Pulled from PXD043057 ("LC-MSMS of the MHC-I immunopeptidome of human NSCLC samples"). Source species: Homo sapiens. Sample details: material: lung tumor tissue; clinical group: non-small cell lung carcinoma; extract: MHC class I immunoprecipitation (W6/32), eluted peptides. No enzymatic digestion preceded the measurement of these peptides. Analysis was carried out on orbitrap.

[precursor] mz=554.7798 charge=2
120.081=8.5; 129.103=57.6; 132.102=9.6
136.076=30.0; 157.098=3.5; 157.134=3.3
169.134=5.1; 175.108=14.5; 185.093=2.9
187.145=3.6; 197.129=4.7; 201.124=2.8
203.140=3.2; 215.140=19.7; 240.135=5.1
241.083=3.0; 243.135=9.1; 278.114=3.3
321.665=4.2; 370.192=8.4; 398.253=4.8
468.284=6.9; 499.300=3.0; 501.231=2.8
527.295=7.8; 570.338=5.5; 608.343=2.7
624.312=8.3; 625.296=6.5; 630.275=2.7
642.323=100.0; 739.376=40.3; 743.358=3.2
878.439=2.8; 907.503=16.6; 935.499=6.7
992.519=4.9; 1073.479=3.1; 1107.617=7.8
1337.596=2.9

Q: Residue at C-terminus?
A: Leucine or isoleucine (L/I).

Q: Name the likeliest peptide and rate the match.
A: IEEEKNYAL 99%

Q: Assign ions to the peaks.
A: 132.102: y1 | 203.140: y2 | 608.343: y5 | 243.135: b2 | 743.358: b6 | 215.140: a2 | 136.076: imm. Y
Another precursor seems to contribute: RLQEDPPVGV, charge 2, m/z 555.30; its peaks: 175.108: y2 | 398.253: b3 | 468.284: y5 | 527.295: b4 | 642.323: b5 | 739.376: b6 | 935.499: b8 | 992.519: b9